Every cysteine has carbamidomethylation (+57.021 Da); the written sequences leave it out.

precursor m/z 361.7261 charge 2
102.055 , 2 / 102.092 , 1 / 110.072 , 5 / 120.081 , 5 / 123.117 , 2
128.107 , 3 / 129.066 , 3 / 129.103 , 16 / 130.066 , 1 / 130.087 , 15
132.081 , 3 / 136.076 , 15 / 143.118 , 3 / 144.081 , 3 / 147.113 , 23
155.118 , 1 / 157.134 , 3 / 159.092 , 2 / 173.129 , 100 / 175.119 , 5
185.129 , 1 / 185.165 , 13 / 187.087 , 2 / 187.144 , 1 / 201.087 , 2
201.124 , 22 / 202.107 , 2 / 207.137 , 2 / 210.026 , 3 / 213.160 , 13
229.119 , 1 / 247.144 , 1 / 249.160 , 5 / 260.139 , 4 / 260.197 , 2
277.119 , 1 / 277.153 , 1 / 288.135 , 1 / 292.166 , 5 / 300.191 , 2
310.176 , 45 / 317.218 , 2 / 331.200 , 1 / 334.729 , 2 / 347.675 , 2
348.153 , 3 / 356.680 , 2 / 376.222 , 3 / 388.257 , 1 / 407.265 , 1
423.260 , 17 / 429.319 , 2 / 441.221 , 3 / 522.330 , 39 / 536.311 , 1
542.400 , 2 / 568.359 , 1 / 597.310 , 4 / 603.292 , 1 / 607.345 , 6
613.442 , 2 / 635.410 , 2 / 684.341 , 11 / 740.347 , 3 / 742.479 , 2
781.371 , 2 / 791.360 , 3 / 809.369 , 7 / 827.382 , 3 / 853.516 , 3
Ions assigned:
ion	m/z
y(3) +PPP	310.176
y(5) +IV	522.330
y(6) +L	635.410
b(2) +SL	201.124
y(3)-H2O	292.166
a(2)	173.129
internal IV-CO	185.165
internal IV	213.160
internal IVPP	407.265
Rank 1: SLIVPPP - 65%
Precursor neutral mass: 721.438 Da

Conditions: Sample origin: Trypanosoma brucei. Conditions of this sample: material: cells; time: bloodstream form. Proteins were proteolysed with trypsin. Source instrument: Q Exactive. Peaks come from MaxQuant's processed lists, in which most multiply charged fragments are given as 1+.